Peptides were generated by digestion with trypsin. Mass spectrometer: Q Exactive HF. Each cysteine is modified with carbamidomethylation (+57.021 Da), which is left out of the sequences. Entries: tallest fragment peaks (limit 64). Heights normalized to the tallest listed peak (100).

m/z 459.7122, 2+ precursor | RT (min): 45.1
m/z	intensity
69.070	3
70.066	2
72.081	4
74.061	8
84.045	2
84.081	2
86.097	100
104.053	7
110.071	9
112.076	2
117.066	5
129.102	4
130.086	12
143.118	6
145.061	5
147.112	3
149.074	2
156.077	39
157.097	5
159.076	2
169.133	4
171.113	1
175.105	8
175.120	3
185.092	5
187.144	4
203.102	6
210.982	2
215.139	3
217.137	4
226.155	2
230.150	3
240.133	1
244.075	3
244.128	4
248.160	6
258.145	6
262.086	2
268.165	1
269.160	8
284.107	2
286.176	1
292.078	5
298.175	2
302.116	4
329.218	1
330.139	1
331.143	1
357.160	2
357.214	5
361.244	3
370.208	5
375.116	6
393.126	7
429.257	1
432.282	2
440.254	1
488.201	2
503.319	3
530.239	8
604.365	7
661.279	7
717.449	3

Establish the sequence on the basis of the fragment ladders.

The precursor's neutral mass is 917.410 Da, given m/z 459.7122 and charge 2+.

Starting from water plus a proton (19.018), the y series reads from the C-terminus:
y1 156.077: +137.059 = H
y2 269.160: +113.083 = L/I
y3 370.208: +101.048 = T
y4 530.239: +160.031 = C(+57.02)
y5 661.279: +131.040 = M
Remaining mass between the last y ion and MH+: 257.14 = a gap, perhaps E + K, or R + T

Stepping through the b ions from the N-terminus, beginning from a proton (1.007):
b2 145.061: +144.054 = a gap, perhaps G + S
b3 258.145: +113.084 = L/I

These steps get as far as <gap 144.054>LMCTLH, leaving the gaps open. Mass does not tell L from I, so L stands for either.

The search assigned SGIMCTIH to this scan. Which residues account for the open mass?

- SG: calculated 144.053, observed 144.054
Its calculated mass is 917.410 Da, and the precursor gives 917.410.

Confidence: 99%
Identified fragments: imm. T (74.061), imm. L/I (86.097), imm. M (104.053), imm. H (110.071), a2 (117.066), int. GI-28 (143.118), b2 (145.061), y1 (156.077), int. GI (171.113), int. TI-28 (187.144), int. TI (215.139), a3 (230.150), b3-18 (240.133), int. CT-18 (244.075), b3 (258.145), int. CT (262.086), y2 (269.160), int. MC (292.078), y5(2+) (331.143), y3 (370.208), int. MCT-18 (375.116), int. MCT (393.126), y4 (530.239), y5 (661.279)